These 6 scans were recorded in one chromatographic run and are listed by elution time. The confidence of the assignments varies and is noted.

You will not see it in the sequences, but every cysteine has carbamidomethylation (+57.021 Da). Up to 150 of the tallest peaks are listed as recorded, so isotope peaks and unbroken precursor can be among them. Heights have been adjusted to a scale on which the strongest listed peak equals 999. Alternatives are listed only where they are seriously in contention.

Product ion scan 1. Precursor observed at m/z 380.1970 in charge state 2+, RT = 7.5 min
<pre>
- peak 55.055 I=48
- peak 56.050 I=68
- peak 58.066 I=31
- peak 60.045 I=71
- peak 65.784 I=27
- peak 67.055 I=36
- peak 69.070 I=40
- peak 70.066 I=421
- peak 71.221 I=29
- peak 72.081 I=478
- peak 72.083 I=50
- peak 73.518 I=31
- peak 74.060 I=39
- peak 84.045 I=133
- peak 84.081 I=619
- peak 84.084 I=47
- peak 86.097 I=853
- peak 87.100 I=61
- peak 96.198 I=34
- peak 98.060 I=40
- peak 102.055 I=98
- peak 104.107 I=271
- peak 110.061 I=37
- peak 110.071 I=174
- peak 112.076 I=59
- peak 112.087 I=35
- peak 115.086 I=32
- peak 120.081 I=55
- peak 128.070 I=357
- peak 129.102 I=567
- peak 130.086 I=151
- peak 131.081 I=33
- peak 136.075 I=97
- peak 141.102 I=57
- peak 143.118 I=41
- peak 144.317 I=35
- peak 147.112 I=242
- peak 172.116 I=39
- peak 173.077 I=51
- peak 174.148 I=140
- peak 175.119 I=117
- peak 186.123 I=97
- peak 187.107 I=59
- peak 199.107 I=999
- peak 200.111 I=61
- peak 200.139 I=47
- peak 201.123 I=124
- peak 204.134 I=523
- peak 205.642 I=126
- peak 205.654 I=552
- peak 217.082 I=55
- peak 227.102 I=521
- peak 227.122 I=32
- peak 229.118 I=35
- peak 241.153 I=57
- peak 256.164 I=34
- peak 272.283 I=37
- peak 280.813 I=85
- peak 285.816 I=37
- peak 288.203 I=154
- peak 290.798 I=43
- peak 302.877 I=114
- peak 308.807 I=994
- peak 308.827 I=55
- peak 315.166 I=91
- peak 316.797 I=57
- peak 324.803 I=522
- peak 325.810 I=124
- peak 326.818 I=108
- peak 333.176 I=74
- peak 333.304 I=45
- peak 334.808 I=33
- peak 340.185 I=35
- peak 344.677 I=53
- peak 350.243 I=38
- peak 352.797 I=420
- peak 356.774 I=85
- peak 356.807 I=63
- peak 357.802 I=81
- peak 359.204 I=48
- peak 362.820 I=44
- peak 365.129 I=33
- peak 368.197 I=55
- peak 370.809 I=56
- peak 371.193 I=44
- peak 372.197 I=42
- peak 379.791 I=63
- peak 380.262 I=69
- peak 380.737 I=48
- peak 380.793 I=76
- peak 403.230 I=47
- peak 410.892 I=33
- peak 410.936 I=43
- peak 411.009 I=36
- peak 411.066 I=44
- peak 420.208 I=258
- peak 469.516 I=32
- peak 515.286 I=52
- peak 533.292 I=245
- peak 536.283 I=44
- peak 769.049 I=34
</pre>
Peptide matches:
1. [Delta:H(2)C(2)]-AELSEGK [probable]
Precursor error: -2.1 ppm | Bonds covered: 6 of 6 | Residues the ladder does not order: none
Annotation:
60.045: imm(S)
70.066: a_1
84.045: imm(E-18)
84.081: imm(K-17)
86.097: imm(L/I)
87.100: imm(L/I) iso1
98.060: b_1
102.055: imm(E)
129.102: y_1-18
130.086: y_1-17
147.112: y_1
186.123: y_2-18
187.107: y_2-17
199.107: a_2
200.111: a_2 iso1
204.134: y_2
227.102: b_2
315.166: y_3-18
333.176: y_3
340.185: b_3
371.193: precursor-18^2+
420.208: y_4
515.286: y_5-18
533.292: y_5

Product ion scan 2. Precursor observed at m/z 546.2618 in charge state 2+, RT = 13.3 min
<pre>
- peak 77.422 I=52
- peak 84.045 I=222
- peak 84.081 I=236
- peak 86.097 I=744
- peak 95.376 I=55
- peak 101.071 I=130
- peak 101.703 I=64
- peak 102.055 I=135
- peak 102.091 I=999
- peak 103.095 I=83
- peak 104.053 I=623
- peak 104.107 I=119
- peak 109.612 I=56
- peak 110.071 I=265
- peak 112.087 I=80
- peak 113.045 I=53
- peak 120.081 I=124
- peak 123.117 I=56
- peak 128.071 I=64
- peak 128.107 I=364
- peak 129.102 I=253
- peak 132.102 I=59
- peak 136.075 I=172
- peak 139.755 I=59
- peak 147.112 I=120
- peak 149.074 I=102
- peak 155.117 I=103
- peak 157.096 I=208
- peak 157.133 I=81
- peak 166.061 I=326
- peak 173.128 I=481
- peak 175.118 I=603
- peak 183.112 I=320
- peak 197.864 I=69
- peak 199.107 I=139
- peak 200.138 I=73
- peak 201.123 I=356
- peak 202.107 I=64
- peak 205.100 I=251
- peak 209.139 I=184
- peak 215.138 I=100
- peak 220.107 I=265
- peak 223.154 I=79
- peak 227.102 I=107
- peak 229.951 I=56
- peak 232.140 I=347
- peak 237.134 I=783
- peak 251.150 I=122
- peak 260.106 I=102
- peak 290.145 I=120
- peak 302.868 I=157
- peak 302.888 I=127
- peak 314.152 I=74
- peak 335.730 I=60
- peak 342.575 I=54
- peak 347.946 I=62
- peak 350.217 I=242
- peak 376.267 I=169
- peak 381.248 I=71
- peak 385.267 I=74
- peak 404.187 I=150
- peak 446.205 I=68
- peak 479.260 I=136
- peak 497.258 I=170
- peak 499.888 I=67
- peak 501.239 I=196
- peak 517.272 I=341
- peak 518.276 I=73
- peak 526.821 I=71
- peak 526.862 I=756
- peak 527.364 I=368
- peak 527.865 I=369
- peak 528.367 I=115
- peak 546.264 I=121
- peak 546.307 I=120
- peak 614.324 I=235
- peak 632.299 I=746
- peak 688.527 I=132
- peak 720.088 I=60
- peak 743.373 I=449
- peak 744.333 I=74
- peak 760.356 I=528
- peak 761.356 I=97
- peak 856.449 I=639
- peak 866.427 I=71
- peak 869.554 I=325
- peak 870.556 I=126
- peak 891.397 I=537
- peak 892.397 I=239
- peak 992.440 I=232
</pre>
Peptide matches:
1. VTMQN[Deamidated]LNN[Deamidated]R [secure]
Molecular formula: C43H74N14O17S | Precursor error: +1.2 ppm | Bonds covered: 8 of 8 | Residues the ladder does not order: none
Annotation:
84.045: imm(Q-17)
86.097: imm(L/I)
101.071: imm(Q)
104.053: imm(M)
112.087: imm(R-17)
173.128: a_2
175.118: y_1
183.112: b_2-18
201.123: b_2
290.145: y_2
314.152: b_3-18
404.187: y_3
446.205: y_7^2+
517.272: y_4
518.276: y_4 iso1
632.299: y_5
760.356: y_6
761.356: y_6 iso1
891.397: y_7
892.397: y_7 iso1
992.440: y_8

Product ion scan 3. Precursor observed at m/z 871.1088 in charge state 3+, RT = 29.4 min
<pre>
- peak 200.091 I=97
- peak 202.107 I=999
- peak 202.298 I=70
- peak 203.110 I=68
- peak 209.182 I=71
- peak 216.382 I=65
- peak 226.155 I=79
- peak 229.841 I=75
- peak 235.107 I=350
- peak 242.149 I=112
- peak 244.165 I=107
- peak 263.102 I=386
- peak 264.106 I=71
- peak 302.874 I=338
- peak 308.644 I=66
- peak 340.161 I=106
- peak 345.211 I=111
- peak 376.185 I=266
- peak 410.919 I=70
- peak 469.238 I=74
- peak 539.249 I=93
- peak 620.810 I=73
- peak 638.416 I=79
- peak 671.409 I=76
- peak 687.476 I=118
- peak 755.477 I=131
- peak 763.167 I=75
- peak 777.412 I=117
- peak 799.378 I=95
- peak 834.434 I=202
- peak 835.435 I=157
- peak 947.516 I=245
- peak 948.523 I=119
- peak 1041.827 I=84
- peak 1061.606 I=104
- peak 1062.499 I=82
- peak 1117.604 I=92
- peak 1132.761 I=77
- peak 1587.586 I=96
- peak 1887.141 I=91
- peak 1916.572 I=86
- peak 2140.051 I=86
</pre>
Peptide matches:
1. DFIYVSQ[Deamidated]DPKDQ[Deamidated]LLLGPTYATPK [uncertain]
2. DFIYVSQDPKDQ[Deamidated]LLLGPTYATPK at M+1 [outside chance]
3. DFIYVSQ[Deamidated]DPKDQLLLGPTYATPK at M+1 [outside chance]
Annotation (first sequence):
226.155: y_2-18
235.107: a_2
244.165: y_2
263.102: b_2
264.106: b_2 iso1
345.211: y_3
376.185: b_3
539.249: b_4
777.412: y_7
834.434: y_8
835.435: y_8 iso1
947.516: y_9
948.523: y_9 iso1

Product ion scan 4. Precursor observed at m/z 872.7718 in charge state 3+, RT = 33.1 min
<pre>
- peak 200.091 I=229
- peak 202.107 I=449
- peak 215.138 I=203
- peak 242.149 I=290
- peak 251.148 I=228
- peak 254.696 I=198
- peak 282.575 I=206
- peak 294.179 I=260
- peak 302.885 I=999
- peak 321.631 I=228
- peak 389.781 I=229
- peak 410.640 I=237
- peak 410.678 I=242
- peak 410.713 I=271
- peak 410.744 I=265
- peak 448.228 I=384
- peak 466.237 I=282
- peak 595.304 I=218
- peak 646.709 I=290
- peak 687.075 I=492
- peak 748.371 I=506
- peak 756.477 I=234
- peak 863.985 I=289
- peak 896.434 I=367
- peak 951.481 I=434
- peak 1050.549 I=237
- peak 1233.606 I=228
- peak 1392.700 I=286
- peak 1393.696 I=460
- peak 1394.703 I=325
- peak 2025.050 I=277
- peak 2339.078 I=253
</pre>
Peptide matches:
1. LHGGTPANFLDVGGGATVQ[Deamidated]QVTEAFK at M+1 [uncertain]
2. LHGGTPAN[Deamidated]FLDVGGGATVQ[Deamidated]QVTEAFK [outside chance]
3. LHGGTPAN[Deamidated]FLDVGGGATVQQ[Deamidated]VTEAFK [outside chance]
Annotation (first sequence):
251.148: b_2
294.179: y_2
448.228: b_9^2+
466.237: b_5
595.304: y_5
748.371: b_8
951.481: y_8
1050.549: y_9
1393.696: b_15
1394.703: b_15 iso1

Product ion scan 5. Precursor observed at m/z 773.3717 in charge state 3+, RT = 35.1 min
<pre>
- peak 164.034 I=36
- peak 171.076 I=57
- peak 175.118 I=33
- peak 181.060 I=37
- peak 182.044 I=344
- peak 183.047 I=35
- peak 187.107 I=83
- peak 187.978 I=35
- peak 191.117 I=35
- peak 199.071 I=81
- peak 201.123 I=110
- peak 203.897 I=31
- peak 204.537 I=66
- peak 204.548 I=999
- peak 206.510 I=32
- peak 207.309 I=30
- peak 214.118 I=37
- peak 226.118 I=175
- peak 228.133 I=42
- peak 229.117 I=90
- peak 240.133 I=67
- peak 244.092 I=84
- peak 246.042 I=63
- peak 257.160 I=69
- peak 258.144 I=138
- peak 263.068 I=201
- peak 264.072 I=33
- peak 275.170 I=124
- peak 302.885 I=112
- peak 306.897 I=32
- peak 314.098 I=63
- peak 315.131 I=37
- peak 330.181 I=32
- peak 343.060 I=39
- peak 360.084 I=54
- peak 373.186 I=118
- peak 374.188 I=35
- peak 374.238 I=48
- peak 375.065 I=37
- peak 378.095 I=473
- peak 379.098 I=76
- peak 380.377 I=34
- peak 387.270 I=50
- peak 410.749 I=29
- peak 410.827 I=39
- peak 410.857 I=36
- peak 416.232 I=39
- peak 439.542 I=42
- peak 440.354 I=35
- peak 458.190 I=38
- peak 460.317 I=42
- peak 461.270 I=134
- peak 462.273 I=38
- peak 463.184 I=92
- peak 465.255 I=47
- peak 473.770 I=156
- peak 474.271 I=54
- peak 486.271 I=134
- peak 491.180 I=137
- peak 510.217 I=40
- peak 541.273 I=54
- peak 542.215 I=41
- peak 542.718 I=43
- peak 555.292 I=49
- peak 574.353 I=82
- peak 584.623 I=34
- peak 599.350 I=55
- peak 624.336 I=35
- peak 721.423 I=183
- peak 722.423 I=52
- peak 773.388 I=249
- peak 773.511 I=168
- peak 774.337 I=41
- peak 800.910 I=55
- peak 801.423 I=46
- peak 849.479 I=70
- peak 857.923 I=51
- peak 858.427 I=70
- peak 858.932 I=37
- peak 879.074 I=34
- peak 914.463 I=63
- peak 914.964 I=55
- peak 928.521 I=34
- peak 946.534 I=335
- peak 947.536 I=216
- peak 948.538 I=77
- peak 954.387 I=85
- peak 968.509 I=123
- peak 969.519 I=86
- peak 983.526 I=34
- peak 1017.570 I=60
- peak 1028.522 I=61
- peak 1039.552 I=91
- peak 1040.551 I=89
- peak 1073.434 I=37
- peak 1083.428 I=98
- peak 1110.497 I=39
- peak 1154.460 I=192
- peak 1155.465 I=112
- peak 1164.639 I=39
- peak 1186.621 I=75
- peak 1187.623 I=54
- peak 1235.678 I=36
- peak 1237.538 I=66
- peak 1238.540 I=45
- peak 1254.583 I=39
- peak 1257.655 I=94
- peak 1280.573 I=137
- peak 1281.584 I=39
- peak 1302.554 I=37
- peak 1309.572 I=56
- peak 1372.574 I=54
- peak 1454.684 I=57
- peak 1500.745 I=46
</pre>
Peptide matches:
1. DM[Oxidation]DLIDVNEAFAPQFLSVQK with a sodium ion in place of a proton (+21.982 Da); the site is not settled [probable]
Annotation:
199.071: b_2-64
257.160: y_2-18
258.144: y_2-17
263.068: b_2
264.072: b_2 iso1
275.170: y_2
314.098: b_3-64
360.084: b_3-18
373.186: int(PQF)
374.188: int(PQF) iso1
374.238: y_3
378.095: b_3
379.098: b_3 iso1
461.270: y_4
462.273: y_4 iso1
463.184: a_4
465.255: y_8-17^2+
473.770: y_8^2+
474.271: y_8^2+ iso1
486.271: int(PQFL)
491.180: b_4
574.353: y_5
721.423: y_6
722.423: y_6 iso1
849.479: y_7
857.923: y_15^2+
858.427: y_15^2+ iso1
858.932: y_15^2+ iso2
914.463: y_16^2+
914.964: y_16^2+ iso1
928.521: y_8-18
946.534: y_8
947.536: y_8 iso1
948.538: y_8 iso2
1017.570: y_9
1028.522: y_18^2+
1083.428: b_9
1154.460: b_10
1155.465: b_10 iso1
1164.639: y_10
1235.678: y_11
1237.538: b_11-64
1238.540: b_11-64 iso1
1372.574: b_12
1500.745: y_13

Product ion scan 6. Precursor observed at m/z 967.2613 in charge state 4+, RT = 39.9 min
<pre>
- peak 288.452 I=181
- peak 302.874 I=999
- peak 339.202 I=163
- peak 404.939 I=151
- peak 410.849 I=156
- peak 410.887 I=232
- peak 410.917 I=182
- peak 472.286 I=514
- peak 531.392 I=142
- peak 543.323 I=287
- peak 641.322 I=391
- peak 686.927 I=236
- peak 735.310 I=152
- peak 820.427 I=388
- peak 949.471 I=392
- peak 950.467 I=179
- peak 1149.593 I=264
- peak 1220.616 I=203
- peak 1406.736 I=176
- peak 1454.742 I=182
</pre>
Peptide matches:
1. TSAAPGGVPLQPQ[Deamidated]DLEFTKLPN[Deamidated]GLVIASLENYAPLSR [outside chance]
2. TSAAPGGVPLQ[Deamidated]PQDLEFTKLPN[Deamidated]GLVIASLENYAPLSR [outside chance]
3. TSAAPGGVPLQPQ[Deamidated]DLEFTKLPNGLVIASLENYAPLSR at M+1 [outside chance]
4. TSAAPGGVPLQ[Deamidated]PQDLEFTKLPNGLVIASLENYAPLSR at M+1 [outside chance]
Annotation (first sequence):
339.202: int(PLQ)
472.286: y_4
543.323: y_5
641.322: b_8
820.427: y_7
949.471: y_8
950.467: y_8 iso1
1149.593: y_10
1220.616: y_11

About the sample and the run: Derived from Mus musculus. Heart lysates in RIPA buffer immunoprecipitated with anti-DBT, anti-MCCA or IgG on protein G beads; tryptic peptides analysed label-free by nanoLC C18 on Q Exactive HF, positive ESI, data-dependent acquisition. Recorded for this sample: genotype: wild type; treatment: IgG control pull-down. Proteolytic enzyme: trypsin. MS2 fragmentation method: HCD.